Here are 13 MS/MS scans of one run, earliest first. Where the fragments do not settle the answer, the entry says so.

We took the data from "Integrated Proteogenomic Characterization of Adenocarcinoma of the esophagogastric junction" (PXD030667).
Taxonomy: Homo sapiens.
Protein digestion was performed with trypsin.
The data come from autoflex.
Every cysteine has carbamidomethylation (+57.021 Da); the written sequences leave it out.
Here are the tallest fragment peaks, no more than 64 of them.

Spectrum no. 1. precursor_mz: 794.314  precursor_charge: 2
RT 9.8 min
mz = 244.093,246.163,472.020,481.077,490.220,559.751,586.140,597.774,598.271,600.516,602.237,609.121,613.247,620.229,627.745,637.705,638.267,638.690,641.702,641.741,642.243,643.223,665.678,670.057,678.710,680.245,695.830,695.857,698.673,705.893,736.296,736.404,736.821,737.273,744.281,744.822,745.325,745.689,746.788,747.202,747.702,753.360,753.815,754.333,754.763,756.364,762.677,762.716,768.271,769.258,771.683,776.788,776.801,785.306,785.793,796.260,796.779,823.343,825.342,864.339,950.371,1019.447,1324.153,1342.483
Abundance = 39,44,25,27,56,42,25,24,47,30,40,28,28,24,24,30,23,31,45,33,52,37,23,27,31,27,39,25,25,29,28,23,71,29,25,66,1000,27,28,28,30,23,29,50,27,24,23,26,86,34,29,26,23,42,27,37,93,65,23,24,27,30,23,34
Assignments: 490.220 -> y4; 950.371 -> y8; 638.267 -> b6; 1342.483 -> b12; 756.364 -> b8-H3PO4; 745.325 -> p-H3PO4++; 785.306 -> p-H2O++; 785.793 -> p-NH3++
Top candidate: AS(ph)VRGSSEEDEDAR (prob. 0.45); else ASVRGS(ph)SEEDEDAR (prob. 0.45)
The fragments leave the site open.
Protein: LEM domain-containing protein 2 (LEMD2, Q8NC56); Residues: 133-146

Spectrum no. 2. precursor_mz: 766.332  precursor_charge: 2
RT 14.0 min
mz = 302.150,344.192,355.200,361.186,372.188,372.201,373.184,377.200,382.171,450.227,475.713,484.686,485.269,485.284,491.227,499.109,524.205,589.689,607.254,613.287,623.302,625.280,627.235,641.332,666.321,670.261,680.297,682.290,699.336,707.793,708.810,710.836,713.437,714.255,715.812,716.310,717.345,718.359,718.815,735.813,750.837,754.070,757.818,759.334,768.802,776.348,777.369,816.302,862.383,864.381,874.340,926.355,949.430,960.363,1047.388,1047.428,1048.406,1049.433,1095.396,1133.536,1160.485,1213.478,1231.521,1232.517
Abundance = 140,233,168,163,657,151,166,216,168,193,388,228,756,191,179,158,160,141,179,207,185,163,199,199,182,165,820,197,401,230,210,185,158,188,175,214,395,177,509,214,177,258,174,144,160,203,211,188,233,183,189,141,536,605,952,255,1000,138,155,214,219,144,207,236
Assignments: 377.200 -> y3; 816.302 -> y7; 960.363 -> y9; 1047.388 -> y10; 524.205 -> y10++; 1160.485 -> y11; 1231.521 -> y12; 680.297 -> y13++; 715.812 -> y14++; 372.188 -> b4; 485.269 -> b5; 862.383 -> y9-H3PO4; 949.430 -> y10-H3PO4; 1133.536 -> y12-H3PO4; 607.254 -> y12-H2O++; 641.332 -> b7-H2O; 699.336 -> b8-NH3; 344.192 -> a4; 717.345 -> p-H3PO4++; 757.818 -> p-NH3++; 716.310 -> y14++ iso1; 1232.517 -> y12 iso1
Top candidate: TAQALSSGS(ph)GSQETK (prob. 0.40); else TAQALSSGSGS(ph)QETK (prob. 0.35); else TAQALSS(ph)GSGSQETK (prob. 0.15); else TAQALSSGSGSQET(ph)K (prob. 0.05)
The fragments leave the site open.
Protein: Serine/threonine-protein kinase OSR1 (OXSR1, O95747); Residues: 417-431

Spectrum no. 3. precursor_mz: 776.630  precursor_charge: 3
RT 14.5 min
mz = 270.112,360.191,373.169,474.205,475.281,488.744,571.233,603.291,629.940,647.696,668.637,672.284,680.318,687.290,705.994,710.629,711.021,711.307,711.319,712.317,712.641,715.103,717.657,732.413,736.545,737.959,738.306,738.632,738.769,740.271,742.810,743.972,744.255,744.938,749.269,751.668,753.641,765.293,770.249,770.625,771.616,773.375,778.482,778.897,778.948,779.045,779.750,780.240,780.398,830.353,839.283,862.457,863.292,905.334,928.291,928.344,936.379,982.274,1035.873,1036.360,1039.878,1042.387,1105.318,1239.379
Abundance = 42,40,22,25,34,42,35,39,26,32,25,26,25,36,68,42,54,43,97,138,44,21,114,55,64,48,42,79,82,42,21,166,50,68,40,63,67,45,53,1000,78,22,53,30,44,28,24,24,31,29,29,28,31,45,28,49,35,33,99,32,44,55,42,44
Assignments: 475.281 -> y5; 732.413 -> y7; 488.744 -> y9++; 1035.873 -> y18++; 770.249 -> b6; 571.233 -> b5-H2O; 672.284 -> b6-H3PO4; 839.283 -> b7-H3PO4; 1042.387 -> b19-H3PO4++; 743.972 -> p-H3PO4+++; 770.625 -> p-H2O+++; 373.169 -> int. DEK
Top candidate: EKTDDT(ph)S(ph)GEDNDEKEAVASK (prob. 0.45); else EKT(ph)DDTS(ph)GEDNDEKEAVASK (prob. 0.40)
The fragments leave the site open.
Protein: Nuclear receptor corepressor 2 (NCOR2, Q9Y618); Residues: 548-567

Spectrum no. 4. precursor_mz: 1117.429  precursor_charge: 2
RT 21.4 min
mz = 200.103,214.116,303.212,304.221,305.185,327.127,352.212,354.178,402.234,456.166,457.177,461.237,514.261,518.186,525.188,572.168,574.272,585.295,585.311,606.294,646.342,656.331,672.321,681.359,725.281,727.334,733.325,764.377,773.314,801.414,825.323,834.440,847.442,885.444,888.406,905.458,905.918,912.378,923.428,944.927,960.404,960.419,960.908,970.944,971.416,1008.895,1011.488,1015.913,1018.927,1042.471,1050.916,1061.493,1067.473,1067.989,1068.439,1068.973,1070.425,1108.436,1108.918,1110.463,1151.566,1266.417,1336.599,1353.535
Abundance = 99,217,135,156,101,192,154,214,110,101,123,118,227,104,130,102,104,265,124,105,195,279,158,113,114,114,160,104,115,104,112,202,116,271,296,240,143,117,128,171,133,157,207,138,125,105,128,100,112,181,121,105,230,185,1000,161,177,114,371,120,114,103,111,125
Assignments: 303.212 -> y2; 646.342 -> y5; 834.440 -> y7; 905.458 -> y8; 960.908 -> y17-H2O++; 327.127 -> b3-H3PO4; 456.166 -> b4-H3PO4; 1068.439 -> p-H3PO4++; 1108.436 -> p-H2O++; 1108.918 -> p-NH3++
Top candidate: S(ph)QEESEEGEEDATSEVDKR (prob. 0.85); else SQEES(ph)EEGEEDATSEVDKR (prob. 0.05)
The fragments leave the site open.
Protein: Secretogranin-1 (CHGB, P05060); Residues: 259-277

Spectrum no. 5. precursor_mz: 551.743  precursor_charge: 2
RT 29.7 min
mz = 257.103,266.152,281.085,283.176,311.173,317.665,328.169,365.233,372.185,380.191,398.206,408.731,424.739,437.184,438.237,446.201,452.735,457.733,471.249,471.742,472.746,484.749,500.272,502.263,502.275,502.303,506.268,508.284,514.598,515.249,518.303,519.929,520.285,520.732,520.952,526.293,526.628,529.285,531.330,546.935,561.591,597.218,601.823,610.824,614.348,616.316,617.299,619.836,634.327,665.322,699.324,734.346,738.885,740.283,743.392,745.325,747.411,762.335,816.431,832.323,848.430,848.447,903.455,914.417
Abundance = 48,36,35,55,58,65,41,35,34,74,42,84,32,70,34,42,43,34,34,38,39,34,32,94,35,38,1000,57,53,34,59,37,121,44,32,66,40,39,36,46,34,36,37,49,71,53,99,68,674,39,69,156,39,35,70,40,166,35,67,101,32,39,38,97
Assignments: 506.268 -> y4; 634.327 -> y5; 317.665 -> y5++; 747.411 -> y6; 914.417 -> y7; 597.218 -> b5; 616.316 -> y5-H2O; 617.299 -> y5-NH3; 816.431 -> y7-H3PO4; 903.455 -> y8-H3PO4; 281.085 -> int. S(ph)I
Top candidate: TSS(ph)IQPSFR (prob. 0.75); else TS(ph)SIQPSFR (prob. 0.15); else T(ph)SSIQPSFR (prob. 0.05)
The fragments leave the site open.
Protein: Transmembrane channel-like protein 5 (TMC5, Q6UXY8); Residues: 268-276

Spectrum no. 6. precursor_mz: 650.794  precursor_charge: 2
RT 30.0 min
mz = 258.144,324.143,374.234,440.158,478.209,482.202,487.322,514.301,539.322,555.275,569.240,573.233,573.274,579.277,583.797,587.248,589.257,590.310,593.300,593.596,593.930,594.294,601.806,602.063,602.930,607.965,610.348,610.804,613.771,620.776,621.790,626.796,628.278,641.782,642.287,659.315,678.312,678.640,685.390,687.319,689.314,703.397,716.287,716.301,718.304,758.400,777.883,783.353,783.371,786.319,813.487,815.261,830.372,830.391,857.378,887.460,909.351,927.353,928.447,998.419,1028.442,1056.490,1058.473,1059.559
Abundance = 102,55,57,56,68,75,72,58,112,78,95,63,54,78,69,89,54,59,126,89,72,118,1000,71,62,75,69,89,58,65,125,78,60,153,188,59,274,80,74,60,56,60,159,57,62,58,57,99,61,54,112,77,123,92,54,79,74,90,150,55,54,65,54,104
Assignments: 374.234 -> y3; 487.322 -> y4; 783.371 -> y6; 579.277 -> y9++; 927.353 -> b7; 258.144 -> y2-NH3; 685.390 -> y6-H3PO4; 813.487 -> y7-H3PO4; 1059.559 -> y9-H3PO4; 587.248 -> b5-H3PO4; 716.287 -> b6-H3PO4; 909.351 -> b7-H2O; 928.447 -> b8-H3PO4; 1056.490 -> b9-H3PO4; 569.240 -> b9-NH3++; 601.806 -> p-H3PO4++; 641.782 -> p-H2O++; 642.287 -> p-NH3++
Top candidate: (ac)-TMDKS(ph)ELVQK (prob. 0.95)
Protein: 14-3-3 protein beta/alpha (YWHAB, P31946); Residues: 2-11

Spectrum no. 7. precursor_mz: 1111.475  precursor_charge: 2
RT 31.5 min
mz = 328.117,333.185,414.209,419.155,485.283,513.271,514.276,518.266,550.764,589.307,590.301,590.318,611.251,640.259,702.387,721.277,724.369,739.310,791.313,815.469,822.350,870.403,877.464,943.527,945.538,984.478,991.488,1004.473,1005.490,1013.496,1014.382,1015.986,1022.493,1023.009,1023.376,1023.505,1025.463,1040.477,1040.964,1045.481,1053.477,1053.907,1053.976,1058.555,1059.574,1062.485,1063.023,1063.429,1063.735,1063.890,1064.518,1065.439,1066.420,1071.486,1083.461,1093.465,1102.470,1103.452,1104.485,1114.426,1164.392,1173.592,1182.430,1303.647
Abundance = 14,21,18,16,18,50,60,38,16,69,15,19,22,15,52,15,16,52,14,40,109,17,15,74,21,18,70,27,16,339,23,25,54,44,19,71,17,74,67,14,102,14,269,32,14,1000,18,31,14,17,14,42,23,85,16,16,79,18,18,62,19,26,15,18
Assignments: 333.185 -> y3; 518.266 -> y5; 589.307 -> y6; 702.387 -> y7; 815.469 -> y8; 943.527 -> y9; 1058.555 -> y10; 611.251 -> b5; 739.310 -> b6; 1164.392 -> b9; 414.209 -> b4-H3PO4; 513.271 -> b5-H3PO4; 822.350 -> b7-H3PO4; 1066.420 -> b9-H3PO4; 1062.485 -> p-H3PO4++; 1102.470 -> p-H2O++
Top candidate: S(ph)RTSVQT(ph)EDDQLIAGQSAR (prob. 0.40); else SRTS(ph)VQT(ph)EDDQLIAGQSAR (prob. 0.40); else SRT(ph)SVQT(ph)EDDQLIAGQSAR (prob. 0.20)
The fragments leave the site open.

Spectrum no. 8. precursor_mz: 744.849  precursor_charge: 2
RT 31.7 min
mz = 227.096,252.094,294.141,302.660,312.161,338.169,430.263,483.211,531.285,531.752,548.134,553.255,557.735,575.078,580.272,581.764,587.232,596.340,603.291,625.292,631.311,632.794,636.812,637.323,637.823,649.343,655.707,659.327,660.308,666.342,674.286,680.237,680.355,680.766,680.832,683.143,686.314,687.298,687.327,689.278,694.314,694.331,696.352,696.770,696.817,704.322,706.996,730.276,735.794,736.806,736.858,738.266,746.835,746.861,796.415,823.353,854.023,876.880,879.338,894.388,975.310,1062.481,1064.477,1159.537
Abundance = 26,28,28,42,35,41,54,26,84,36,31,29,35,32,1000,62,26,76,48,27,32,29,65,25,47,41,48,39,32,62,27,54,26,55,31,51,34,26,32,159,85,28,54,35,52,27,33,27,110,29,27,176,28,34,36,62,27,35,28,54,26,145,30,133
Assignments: 430.263 -> y4; 694.314 -> y6; 823.353 -> y7; 894.388 -> y8; 483.211 -> y9++; 1062.481 -> y10; 531.752 -> y10++; 1159.537 -> y11; 580.272 -> y11++; 636.812 -> y12++; 666.342 -> b7; 596.340 -> y6-H3PO4; 796.415 -> y8-H3PO4; 531.285 -> y11-H3PO4++
Top candidate: ESLPPAAEPS(ph)PVSK (prob. 0.98)
Protein: p21-activated protein kinase-interacting protein 1 (PAK1IP1, Q9NWT1); Residues: 311-324

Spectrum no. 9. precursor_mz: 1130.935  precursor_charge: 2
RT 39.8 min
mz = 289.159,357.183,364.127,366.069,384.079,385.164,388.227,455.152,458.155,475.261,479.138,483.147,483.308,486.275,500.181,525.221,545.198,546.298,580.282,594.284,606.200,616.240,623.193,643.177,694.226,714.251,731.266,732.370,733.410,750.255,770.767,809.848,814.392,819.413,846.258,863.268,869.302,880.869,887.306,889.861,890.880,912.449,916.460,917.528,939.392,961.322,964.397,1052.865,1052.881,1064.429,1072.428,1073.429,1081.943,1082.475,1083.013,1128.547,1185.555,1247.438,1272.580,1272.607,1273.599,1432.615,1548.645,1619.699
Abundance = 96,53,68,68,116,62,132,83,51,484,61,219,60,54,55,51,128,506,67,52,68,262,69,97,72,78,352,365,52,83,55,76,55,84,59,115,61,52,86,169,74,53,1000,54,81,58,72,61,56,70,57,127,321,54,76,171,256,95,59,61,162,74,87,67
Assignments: 289.159 -> y2; 388.227 -> y3; 475.261 -> y4; 546.298 -> y5; 732.370 -> y6; 819.413 -> y7; 916.460 -> y8; 1128.547 -> y10; 1185.555 -> y11; 1272.607 -> y12; 1432.615 -> y13; 809.848 -> y15++; 889.861 -> y16++; 939.392 -> y17++; 384.079 -> b3; 483.147 -> b4; 643.177 -> b5; 880.869 -> y16-H2O++; 366.069 -> b3-H2O; 385.164 -> b4-H3PO4; 545.198 -> b5-H3PO4; 616.240 -> b6-H3PO4; 731.266 -> b7-H3PO4; 1247.438 -> b12-H3PO4; 455.152 -> a4; 1081.943 -> p-H3PO4++
Top candidate: S(ph)SEVCADCSGPDPSWASVNR (prob. 0.60); else SS(ph)EVCADCSGPDPSWASVNR (prob. 0.35)
The fragments leave the site open.
Protein: ARF GTPase-activating protein GIT2 (GIT2, Q14161); Residues: 7-26

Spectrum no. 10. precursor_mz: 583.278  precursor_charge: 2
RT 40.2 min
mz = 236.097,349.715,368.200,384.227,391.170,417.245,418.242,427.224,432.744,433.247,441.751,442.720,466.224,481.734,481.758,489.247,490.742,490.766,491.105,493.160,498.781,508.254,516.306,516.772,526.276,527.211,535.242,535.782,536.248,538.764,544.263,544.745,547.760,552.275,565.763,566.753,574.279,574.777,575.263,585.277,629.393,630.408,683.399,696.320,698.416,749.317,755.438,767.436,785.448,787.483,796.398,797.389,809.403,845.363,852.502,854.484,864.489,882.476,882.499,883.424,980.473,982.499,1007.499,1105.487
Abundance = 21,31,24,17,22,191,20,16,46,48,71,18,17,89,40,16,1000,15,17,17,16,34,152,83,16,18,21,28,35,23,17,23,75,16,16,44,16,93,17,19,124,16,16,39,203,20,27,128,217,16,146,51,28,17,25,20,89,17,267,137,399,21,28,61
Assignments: 417.245 -> y3; 516.306 -> y4; 629.393 -> y5; 796.398 -> y6; 883.424 -> y7; 980.473 -> y8; 490.742 -> y8++; 547.760 -> y9++; 749.317 -> b7; 698.416 -> y6-H3PO4; 349.715 -> y6-H3PO4++; 785.448 -> y7-H3PO4; 882.499 -> y8-H3PO4; 441.751 -> y8-H3PO4++; 481.734 -> y8-H2O++; 498.781 -> y9-H3PO4++; 538.764 -> y9-H2O++; 552.275 -> b6-H3PO4; 845.363 -> b8-NH3; 574.279 -> p-H2O++; 574.777 -> p-NH3++
Top candidate: ANPSS(ph)LVLER (prob. 0.98)
Protein: Transmembrane channel-like protein 5 (TMC5, Q6UXY8); Residues: 964-973

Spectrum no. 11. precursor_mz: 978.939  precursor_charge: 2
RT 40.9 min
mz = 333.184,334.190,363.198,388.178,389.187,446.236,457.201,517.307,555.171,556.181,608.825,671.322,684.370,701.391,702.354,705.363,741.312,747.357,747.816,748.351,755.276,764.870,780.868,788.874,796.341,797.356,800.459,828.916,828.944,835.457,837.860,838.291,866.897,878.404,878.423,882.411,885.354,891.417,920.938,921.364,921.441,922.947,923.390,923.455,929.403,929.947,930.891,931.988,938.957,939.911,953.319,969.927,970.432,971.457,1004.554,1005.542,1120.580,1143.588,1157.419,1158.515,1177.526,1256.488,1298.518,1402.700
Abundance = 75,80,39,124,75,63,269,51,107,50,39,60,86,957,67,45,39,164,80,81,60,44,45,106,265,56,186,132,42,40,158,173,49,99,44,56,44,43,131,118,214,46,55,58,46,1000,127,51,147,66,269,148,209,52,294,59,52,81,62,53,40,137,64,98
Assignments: 333.184 -> y3; 517.307 -> y5; 701.391 -> y7; 800.459 -> y8; 1004.554 -> y10; 1402.700 -> y14; 388.178 -> b4; 555.171 -> b5; 838.291 -> b8; 953.319 -> b9; 1157.419 -> b11; 1256.488 -> b12; 684.370 -> y7-NH3; 764.870 -> y16-H3PO4++; 828.916 -> y17-H3PO4++; 457.201 -> b5-H3PO4; 1158.515 -> b12-H3PO4; 929.947 -> p-H3PO4++; 969.927 -> p-H2O++; 970.432 -> p-NH3++
Top candidate: SDKGS(ph)PGEDGFVPSALGTR (prob. 0.99)
Protein: EEF1A lysine methyltransferase 2 (EEF1AKMT2, Q5JPI9); Residues: 17-35

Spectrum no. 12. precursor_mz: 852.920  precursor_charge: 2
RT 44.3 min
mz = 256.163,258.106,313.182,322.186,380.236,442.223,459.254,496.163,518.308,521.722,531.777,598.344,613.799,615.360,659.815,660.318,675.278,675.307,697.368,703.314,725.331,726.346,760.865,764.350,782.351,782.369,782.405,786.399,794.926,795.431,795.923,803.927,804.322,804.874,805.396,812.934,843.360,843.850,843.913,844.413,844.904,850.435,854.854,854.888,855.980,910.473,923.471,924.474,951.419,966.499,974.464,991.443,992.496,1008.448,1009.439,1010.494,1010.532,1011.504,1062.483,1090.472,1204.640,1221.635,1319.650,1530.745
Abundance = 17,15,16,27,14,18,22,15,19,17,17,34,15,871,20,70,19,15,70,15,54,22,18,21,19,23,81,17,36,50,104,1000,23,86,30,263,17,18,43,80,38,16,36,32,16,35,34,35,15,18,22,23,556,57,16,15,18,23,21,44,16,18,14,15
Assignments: 322.186 -> y2; 518.308 -> y4; 615.360 -> y5; 782.351 -> y6; 1008.448 -> y8; 659.815 -> y11++; 725.331 -> y12++; 760.865 -> y13++; 256.163 -> b3; 697.368 -> b7; 923.471 -> b9; 1090.472 -> b10; 1530.745 -> b14; 598.344 -> y5-NH3; 764.350 -> y6-H2O; 910.473 -> y8-H3PO4; 991.443 -> y8-NH3; 992.496 -> b10-H3PO4; 803.927 -> p-H3PO4++; 843.913 -> p-H2O++; 844.413 -> p-NH3++; 442.223 -> int. MPGR; 924.474 -> b9 iso1
Top candidate: ALAMPGRPES(ph)PPVFR (prob. 0.99)
Protein: KN motif and ankyrin repeat domain-containing protein 2 (KANK2, Q63ZY3); Residues: 366-380

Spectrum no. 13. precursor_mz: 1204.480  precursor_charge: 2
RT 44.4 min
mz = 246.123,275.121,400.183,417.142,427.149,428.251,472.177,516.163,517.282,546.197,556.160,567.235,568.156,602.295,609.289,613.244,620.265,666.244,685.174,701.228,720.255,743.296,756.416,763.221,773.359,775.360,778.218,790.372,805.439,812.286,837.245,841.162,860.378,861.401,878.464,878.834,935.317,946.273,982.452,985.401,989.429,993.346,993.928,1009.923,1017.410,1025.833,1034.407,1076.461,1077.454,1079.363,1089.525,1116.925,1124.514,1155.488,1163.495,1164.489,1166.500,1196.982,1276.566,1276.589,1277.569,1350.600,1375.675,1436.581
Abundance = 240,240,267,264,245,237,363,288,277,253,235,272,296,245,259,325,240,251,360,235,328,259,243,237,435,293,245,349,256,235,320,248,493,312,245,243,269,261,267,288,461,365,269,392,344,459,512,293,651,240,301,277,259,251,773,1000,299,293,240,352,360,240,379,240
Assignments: 602.295 -> y4; 773.359 -> y6; 860.378 -> y7; 989.429 -> y8; 1076.461 -> y9; 1163.495 -> y10; 1276.589 -> y11; 1375.675 -> y12; 946.273 -> b8; 1034.407 -> b10-H3PO4; 1155.488 -> p-H3PO4++; 1164.489 -> y10 iso1
Top candidate: S(ph)WSSDSTDSVISSESGNTYYR (prob. 0.60); else SWSSDSTDS(ph)VISSESGNTYYR (prob. 0.10); else SWSS(ph)DSTDSVISSESGNTYYR (prob. 0.05); else SWS(ph)SDSTDSVISSESGNTYYR (prob. 0.05)
The fragments leave the site open.